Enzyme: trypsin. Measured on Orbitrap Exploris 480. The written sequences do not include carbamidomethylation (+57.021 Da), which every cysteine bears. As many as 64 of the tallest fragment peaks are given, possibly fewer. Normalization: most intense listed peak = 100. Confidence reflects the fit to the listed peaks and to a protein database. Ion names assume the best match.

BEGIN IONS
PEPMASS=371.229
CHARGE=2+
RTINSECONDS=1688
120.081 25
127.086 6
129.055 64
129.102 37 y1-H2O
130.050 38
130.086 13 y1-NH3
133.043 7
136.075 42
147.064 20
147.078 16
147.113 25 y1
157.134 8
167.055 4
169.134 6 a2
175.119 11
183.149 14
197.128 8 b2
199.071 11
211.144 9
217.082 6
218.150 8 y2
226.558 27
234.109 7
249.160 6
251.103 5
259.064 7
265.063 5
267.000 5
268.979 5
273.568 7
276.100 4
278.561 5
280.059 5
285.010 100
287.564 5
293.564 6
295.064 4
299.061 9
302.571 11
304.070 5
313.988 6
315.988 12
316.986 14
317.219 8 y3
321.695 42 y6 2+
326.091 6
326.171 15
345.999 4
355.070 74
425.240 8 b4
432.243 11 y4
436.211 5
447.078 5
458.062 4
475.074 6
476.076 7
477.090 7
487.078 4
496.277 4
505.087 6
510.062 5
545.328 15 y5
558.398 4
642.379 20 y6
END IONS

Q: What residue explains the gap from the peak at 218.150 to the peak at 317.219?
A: The distance between the peaks is 99.069, which fits the residue mass of valine (V), 99.068.

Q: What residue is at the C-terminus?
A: Lysine, written K.

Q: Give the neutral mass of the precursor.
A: 740.443 Da, from (m/z − 1.00728) × 2.

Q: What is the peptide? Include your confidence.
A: {"VPLDVAK": 0.99}

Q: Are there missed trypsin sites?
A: There are none.